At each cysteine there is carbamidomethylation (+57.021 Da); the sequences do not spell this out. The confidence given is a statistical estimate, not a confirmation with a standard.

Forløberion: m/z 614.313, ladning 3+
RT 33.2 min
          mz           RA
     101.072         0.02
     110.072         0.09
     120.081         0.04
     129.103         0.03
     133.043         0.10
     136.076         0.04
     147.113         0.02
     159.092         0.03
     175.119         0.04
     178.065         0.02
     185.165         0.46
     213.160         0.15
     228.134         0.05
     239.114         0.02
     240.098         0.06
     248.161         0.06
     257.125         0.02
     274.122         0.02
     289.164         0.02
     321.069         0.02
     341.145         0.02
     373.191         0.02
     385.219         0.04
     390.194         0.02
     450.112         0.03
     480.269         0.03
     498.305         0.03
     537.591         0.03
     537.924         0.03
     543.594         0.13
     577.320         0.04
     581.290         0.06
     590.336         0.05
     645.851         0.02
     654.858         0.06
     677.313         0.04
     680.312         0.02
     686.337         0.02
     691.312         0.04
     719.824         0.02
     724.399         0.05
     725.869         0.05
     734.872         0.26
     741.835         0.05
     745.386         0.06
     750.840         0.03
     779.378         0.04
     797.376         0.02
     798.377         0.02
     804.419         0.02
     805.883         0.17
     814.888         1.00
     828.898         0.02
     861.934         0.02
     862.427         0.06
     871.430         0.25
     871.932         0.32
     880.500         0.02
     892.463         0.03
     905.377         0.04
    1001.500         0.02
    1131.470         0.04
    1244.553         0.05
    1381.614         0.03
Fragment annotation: 147.113 y1 +K, 248.161 y2 +T, 385.219 y3 +H, 498.305 y4 +I, 724.399 y6 +PE, 880.500 y7 +R, 590.336 y9^2 +WL, 654.858 y10^2 +E, 734.872 y11^2 +C, 814.888 y12^2 +C, 543.594 y12^3, 871.430 y13^2 +L, 581.290 y13^3, 213.160 b2 +VL, 373.191 b3 +C, 129.103 y1-H2O, 645.851 y10-H2O^2, 725.869 y11-H2O^2, 805.883 y12-H2O^2, 862.427 y13-H2O^2, 185.165 a2, 239.114 HT internal, 274.122 LC internal, 321.069 CC internal, 450.112 CCE internal, 110.072 H immonium, 133.043 C(cam) immonium, 159.092 W immonium, 871.932 y13^2 isotope
ID: VLCCEWLRPEIHTK
Conf.: 0.50
Alternative assignments: VLCCEWLRPELHTK (0.50)
Leucine and isoleucine cannot be told apart here.

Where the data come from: Source species: Homo sapiens. Recorded for this sample: strain: U2OS; material: cells; method: Q Exactive HF; fraction: F5. Digestion was done with trypsin. Tandem mass spectra were obtained by HCD.